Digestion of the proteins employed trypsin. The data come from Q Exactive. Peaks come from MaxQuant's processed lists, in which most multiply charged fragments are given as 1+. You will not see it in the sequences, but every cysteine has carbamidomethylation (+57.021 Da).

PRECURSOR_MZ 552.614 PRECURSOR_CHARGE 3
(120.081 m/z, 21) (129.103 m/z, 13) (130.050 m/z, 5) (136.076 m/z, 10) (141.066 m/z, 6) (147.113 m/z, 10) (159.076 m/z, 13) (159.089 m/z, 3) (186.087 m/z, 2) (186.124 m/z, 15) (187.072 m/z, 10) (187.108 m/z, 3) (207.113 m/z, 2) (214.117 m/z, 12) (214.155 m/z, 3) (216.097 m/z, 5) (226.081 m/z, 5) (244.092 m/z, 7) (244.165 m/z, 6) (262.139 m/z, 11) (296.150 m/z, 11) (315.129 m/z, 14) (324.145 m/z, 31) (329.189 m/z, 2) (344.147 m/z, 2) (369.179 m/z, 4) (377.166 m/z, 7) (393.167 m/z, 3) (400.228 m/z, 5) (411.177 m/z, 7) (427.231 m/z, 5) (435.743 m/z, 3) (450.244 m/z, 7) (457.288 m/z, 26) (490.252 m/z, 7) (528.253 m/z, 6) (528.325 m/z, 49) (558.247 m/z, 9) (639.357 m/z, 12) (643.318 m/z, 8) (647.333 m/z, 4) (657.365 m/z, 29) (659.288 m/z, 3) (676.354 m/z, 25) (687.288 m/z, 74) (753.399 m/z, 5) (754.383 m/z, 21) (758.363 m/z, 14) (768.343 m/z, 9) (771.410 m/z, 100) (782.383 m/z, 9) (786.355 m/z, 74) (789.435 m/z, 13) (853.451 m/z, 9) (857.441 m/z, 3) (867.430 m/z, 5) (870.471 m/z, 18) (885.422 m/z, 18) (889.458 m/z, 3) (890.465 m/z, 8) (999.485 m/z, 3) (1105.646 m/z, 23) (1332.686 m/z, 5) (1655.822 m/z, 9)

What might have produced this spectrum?
HWSFEVVNEAGRPK
ID confidence: 0.99
Close rivals: none in contention

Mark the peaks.
m/z 147.113: y1 +K
m/z 244.165: y2 +P
m/z 457.288: y4 +GR
m/z 528.325: y5 +A
m/z 657.365: y6 +E
m/z 329.189: y6 2+
m/z 771.410: y7 +N
m/z 870.471: y8 +V
m/z 435.743: y8 2+
m/z 1332.686: y12
m/z 324.145: b2 +HW
m/z 411.177: b3 +S
m/z 558.247: b4 +F
m/z 687.288: b5 +E
m/z 344.147: b5 2+
m/z 786.355: b6 +V
m/z 885.422: b7 +V
m/z 129.103: y1-H2O
m/z 639.357: y6-H2O
m/z 753.399: y7-H2O
m/z 754.383: y7-NH3
m/z 853.451: y8-NH3
m/z 427.231: y8-NH3 2+
m/z 393.167: b3-H2O
m/z 768.343: b6-H2O
m/z 296.150: a2
m/z 659.288: a5
m/z 758.363: a6
m/z 1655.822: prec
m/z 186.124: internal VN-CO
m/z 214.117: internal VN
m/z 216.097: internal NE-CO
m/z 226.081: internal NE-H2O
m/z 244.092: internal NE
m/z 315.129: internal NEA
m/z 120.081: imm(F)
m/z 159.089: imm(W)

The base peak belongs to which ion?
m/z 771.410 is due to y7, that is, the last 7 residues (NEAGRPK), charge 1+.

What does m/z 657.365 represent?
Assignment for m/z 657.365: y6, i.e. the last 6 residues (EAGRPK), charge 1+.

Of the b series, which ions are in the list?
b2, b3, b4, b5, b6 and b7.

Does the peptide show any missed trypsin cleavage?
None were missed.